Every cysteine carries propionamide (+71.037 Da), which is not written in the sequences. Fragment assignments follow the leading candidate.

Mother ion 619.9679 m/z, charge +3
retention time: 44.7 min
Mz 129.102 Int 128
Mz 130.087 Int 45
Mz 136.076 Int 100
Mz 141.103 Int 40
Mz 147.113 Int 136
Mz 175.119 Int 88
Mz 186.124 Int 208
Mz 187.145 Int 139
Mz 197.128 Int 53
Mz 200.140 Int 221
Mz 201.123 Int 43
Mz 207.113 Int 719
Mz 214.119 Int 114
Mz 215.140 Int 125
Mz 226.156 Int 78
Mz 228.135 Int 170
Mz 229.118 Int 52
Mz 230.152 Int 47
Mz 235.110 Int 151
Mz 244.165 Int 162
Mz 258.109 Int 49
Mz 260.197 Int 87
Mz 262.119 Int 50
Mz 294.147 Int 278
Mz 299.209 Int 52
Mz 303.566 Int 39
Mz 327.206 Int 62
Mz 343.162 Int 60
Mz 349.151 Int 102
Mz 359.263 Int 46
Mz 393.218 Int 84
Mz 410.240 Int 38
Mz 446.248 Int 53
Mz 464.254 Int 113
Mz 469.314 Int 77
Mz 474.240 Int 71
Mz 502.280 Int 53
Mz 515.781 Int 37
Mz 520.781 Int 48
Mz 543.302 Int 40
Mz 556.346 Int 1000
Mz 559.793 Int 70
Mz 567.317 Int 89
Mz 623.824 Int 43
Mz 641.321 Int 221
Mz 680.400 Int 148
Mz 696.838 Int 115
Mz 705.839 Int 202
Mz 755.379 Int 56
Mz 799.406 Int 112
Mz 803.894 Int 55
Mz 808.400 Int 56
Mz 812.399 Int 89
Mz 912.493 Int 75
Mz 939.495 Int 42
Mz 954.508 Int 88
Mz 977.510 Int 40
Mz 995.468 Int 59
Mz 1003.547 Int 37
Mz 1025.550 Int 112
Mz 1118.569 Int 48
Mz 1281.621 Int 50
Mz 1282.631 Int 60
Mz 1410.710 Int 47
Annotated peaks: y1 +K at 147.113, y2 +L at 260.197, y3 +V at 359.263, y9 at 1003.547, y9++ at 502.280, y10 +D at 1118.569, y10++ at 559.793, y11 +Y at 1281.621, y11++ at 641.321, y12++ +E at 705.839, y13++ +V at 755.379, y14++ +N at 812.399, b2 +SF at 235.110, b3 +N at 349.151, y1-H2O at 129.102, y1-NH3 at 130.087, y12-H2O++ at 696.838, y14-NH3++ at 803.894, a2 at 207.113, int. KAV at 299.209, int. NVE at 343.162, immonium Y at 136.076, y11 iso1 at 1282.631
Likeliest peptide: SFNVEYDDSQDKAVLK
Est. probability: 99%
Modified residues: none
Monoisotopic mass: 1856.8792 Da
Precursor error: +1.4 ppm
From protein: Carbonic anhydrase 2 (CA2, P00921)
Neutral mass: 1856.882 Da
Order taken from the database: S1-F2, D8-A13

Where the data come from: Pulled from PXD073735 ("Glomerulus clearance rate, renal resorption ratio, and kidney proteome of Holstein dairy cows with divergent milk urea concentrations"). Sample species: Bos taurus. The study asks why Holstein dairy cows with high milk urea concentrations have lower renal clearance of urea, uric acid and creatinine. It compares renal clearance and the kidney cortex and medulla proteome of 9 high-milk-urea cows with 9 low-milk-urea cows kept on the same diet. Sample conditions: strain: German Holstein; material: kidney cortex and medulla; medium: total mixed ration, 15% crude protein. The protease used was trypsin. Measurements were performed with Q Exactive HF as the instrument.